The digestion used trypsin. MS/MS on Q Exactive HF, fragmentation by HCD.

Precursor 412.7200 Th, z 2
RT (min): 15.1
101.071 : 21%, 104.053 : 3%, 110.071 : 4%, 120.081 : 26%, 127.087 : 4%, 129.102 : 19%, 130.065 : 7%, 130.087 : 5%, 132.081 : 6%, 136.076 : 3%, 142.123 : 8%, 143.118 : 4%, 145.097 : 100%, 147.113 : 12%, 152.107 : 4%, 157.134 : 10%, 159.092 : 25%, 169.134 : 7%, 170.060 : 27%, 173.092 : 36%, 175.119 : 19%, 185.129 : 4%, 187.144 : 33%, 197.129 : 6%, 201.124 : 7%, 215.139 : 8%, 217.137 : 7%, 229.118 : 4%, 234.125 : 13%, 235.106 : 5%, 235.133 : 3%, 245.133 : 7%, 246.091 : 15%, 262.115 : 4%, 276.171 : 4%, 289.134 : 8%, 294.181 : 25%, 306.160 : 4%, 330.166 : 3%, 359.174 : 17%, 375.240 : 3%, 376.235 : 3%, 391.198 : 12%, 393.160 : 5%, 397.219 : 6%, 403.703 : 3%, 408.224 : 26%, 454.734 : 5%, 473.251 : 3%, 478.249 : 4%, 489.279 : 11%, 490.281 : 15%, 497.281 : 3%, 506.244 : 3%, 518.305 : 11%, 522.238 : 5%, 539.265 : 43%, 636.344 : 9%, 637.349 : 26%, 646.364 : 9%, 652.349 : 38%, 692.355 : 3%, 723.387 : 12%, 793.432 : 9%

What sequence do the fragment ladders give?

With a charge of 2+, the precursor at m/z 412.7200 amounts to 823.425 Da as a neutral molecule.

Reading from the C-terminal end, the y series starts at water plus a proton (19.018):
y1 147.113: +128.095 = K
y2 294.181: +147.068 = F
y3 408.224: +114.043 = N
y4 539.265: +131.041 = M
y5 652.349: +113.084 = L/I
y6 723.387: +71.038 = A
Beyond the last y ion, up to the whole peptide (MH+): 101.05 = T

Peptide: TAIMNFK | calculated mass: 823.426 Da. The masses do not tell L from I, so that choice is not read from the ladders.

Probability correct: 99%
Interpreted peaks: 147.11 [y1 +K], 294.18 [y2 +F], 408.22 [y3 +N], 539.27 [y4 +M], 652.35 [y5 +I], 723.39 [y6 +A], 173.09 [b2 +TA], 129.10 [y1-18], 130.09 [y1-17], 276.17 [y2-18], 391.20 [y3-17], 522.24 [y4-17], 145.10 [a2], 157.13 [AI-28 internal], 185.13 [AI internal], 217.14 [IM-28 internal], 245.13 [IM internal], 246.09 [MN internal], 359.17 [IMN internal], 393.16 [MNF internal], 506.24 [IMNF internal], 104.05 [imm(M)], 120.08 [imm(F)]